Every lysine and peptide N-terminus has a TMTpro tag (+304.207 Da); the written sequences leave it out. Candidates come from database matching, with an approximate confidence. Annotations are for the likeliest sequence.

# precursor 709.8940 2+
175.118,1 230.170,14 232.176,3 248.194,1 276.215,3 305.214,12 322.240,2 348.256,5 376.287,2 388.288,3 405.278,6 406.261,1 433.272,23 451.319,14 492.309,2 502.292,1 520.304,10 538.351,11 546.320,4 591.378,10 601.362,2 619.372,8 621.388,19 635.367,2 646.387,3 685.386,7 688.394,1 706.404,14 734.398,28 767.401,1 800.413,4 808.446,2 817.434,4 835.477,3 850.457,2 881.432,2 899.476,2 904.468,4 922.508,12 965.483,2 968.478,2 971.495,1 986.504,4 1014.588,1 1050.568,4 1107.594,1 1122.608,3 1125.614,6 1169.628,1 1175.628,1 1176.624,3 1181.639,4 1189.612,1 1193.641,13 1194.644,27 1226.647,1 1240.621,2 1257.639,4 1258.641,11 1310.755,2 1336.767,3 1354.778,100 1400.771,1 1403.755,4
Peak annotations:
b4 734.398
b1 433.272
y3-CH4SO 621.388
a4 706.404
y1 451.319
y6-CH4SO 922.508
tag ion 305.214
y2 538.351
b2 520.304
a3 591.378
b3 619.372
y3 685.386
a1 405.278
y6 986.504
b5-CH4SO 817.434
b6-CH4SO 904.468
y4 800.413
y5-CH4SO 835.477
a2 492.309
b5 881.432
b3-H2O 601.362
y5 899.476
b2-H2O 502.292
Candidate peptides:
  QSVDM(ox)SK	99%
Modified residues: oxidation on M5; Chemical formula: C47[13C]14H105N11[15N]4O20S; Theoretical neutral mass: 1417.7732 Da; Mass error: +0.2 ppm; Protein's organism: Mus musculus; Order not shown by the fragments: none

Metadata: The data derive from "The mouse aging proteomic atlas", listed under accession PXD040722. Species: Mus musculus. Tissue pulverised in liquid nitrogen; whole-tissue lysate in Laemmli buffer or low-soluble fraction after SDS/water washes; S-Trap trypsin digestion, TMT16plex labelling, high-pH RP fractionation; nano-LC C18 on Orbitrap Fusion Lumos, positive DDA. Recorded for this sample: strain: C57BL/6J; genotype: wild type; mixed in run: ages 6, 15, 24 and 30 months. Proteolysis was carried out with trypsin. The instrument in this experiment was Orbitrap Fusion Lumos.